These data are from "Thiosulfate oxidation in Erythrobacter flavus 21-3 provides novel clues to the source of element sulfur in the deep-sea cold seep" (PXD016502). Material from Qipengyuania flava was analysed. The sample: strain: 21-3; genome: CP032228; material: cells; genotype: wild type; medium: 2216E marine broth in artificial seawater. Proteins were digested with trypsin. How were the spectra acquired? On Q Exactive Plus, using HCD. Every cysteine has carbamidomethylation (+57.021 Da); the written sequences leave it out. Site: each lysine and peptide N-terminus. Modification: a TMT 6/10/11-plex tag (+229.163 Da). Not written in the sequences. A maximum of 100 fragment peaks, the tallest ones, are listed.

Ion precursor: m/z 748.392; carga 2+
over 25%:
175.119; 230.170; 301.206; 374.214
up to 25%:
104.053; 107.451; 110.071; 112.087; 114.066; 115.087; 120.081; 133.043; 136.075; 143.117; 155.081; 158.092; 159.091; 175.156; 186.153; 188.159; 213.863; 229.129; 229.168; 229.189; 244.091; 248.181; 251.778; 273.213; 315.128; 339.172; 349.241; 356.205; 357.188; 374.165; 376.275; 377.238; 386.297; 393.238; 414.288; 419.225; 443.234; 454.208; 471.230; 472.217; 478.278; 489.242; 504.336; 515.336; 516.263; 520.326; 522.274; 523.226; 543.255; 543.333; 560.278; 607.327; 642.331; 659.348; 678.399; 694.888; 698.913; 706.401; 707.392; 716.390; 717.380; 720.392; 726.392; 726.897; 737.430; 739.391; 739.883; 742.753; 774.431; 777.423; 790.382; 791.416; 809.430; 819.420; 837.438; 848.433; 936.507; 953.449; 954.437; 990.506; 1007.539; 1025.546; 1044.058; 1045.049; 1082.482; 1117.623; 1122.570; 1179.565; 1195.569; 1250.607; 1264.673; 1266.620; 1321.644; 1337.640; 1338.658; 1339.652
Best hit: AIEYMVAN(deam)GAAR, almost certain, 99%
PTMs: deamidation on N8 | Intensity explained: 69% | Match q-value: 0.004 | Neutral mass: 1494.769 Da
Peak annotations:
* 104.053 = imm M
* 112.087 = imm R-NH3
* 136.075 = imm Y
* 158.092 = y1-NH3+
* 175.119 = y1+
* 229.129 = y2-NH3+
* 230.170 = whole tag
* 244.091 = int(AN(deam)G)
* 273.213 = a1+
* 301.206 = b1+
* 315.128 = int(AN(deam)GA)
* 356.205 = y4-H2O+
* 357.188 = y4-NH3+
* 374.214 = y4+
* 386.297 = a2+
* 414.288 = b2+
* 472.217 = y5-NH3+
* 489.242 = y5+
* 515.336 = a3+
* 543.255 = y6-NH3+
* 543.333 = b3+
* 560.278 = y6+
* 659.348 = y7+
* 678.399 = a4+
* 706.401 = b4+
* 739.391 = prec-H2O++
* 739.883 = prec-NH3++
* 790.382 = y8+
* 819.420 = b5-H2O+
* 837.438 = b5+
* 936.507 = b6+
* 953.449 = y9+
* 1007.539 = b7+
* 1082.482 = y10+
* 1122.570 = b8+
* 1195.569 = y11+
* 1250.607 = b10+
* 1321.644 = b11+